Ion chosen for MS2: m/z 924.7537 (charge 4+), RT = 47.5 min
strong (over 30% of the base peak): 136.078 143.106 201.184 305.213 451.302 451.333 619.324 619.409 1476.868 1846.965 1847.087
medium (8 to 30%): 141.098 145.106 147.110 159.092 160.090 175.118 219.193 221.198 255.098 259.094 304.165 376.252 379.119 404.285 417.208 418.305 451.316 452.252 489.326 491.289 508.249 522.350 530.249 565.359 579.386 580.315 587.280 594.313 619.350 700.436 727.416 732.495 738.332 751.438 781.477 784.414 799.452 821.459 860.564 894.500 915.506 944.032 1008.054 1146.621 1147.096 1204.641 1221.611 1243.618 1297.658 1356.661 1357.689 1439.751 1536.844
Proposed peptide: (itraq8)-ALTFYRPGTFTVEVQYDDVSELQIPAK(itraq8), probability 90%
Modifications: an iTRAQ 8-plex tag on the N-terminus and an iTRAQ 8-plex tag on K27; Chemical formula: C156[13C]14H263N39[15N]2O50; Mass error: +4.0 ppm; Intensity explained: 25%; From protein: Uncharacterized protein (Ahy_A07g037359, A0A445CIH8); Species: Arachis hypogaea; Precursor neutral mass: 3694.986 Da; Order not shown by the fragments: T3-E13, Y16-D17, D18-S20, E21-L22
Fragment ions:
immonium Y: 136.08
whole tag: 305.21
b1: 376.25
y1: 451.32
b2: 489.33
y2: 522.35
y3: 619.41
y4: 732.50
b12-NH3²⁺: 821.46
y5: 860.56
b13²⁺: 894.50
b14²⁺: 944.03
b15²⁺: 1008.05
b17²⁺: 1147.10
b20²⁺: 1297.66

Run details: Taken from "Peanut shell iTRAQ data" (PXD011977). The analysed material came from Arachis hypogaea. The sample: run type: fraction series; material: shell; extract: high-pH reversed-phase peptide fraction; itraq channels: mixed treatment conditions. The protease here was trypsin. What were the spectra measured on? TripleTOF 5600.